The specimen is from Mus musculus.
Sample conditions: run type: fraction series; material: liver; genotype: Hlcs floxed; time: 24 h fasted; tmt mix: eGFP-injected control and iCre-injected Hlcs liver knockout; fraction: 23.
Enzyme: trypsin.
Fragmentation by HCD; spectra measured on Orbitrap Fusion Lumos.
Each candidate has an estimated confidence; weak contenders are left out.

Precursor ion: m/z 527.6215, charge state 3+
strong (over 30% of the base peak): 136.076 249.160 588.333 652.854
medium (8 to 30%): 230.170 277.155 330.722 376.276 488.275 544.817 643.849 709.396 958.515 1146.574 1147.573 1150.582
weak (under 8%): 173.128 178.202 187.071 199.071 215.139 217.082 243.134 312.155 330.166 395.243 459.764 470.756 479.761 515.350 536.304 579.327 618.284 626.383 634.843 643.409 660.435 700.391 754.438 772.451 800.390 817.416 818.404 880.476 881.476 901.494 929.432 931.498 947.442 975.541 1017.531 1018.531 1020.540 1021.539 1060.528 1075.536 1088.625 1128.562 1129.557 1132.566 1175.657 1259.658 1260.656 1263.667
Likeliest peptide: YLESLGEEQRK(tmt)
Match probability: 0.99
PTMs: a TMT 6/10/11-plex tag on K11
Theoretical neutral mass: 1579.8409 Da
Precursor mass error: +1.1 ppm
Species: Mus musculus
Observed mass: 1579.843 Da
Order not fixed by the main ion series: Q9-R10
Labelled peaks: imm(Y) = 136.076 | internal-GE = 187.071 | internal-ES-H2O = 199.071 | internal-LE-CO = 215.139 | internal-ES = 217.082 | cleaved tag = 230.170 | internal-LE = 243.134 | a(2) = 249.160 | b(2) = 277.155 | internal-LES-H2O = 312.155 | internal-LES = 330.166 | y(3)^2 = 330.722 | y(1) = 376.276 | y(4)^2 = 395.243 | y(5)^2 = 459.764 | y(6)-NH3^2 = 479.761 | y(6)^2 = 488.275 | y(2)-NH3 = 515.350 | y(7)-NH3^2 = 536.304 | y(7)^2 = 544.817 | y(8)-H2O^2 = 579.327 | y(8)^2 = 588.333 | y(3)-NH3 = 643.409 | y(9)-H2O^2 = 643.849 | y(9)^2 = 652.854 | y(3) = 660.435 | y(10)-H2O^2 = 700.391 | y(10)^2 = 709.396 | y(4)-NH3 = 772.451 | y(5)-NH3 = 901.494 | y(6)-NH3 = 958.515 | y(6) = 975.541 | y(7) = 1088.625 | y(8) = 1175.657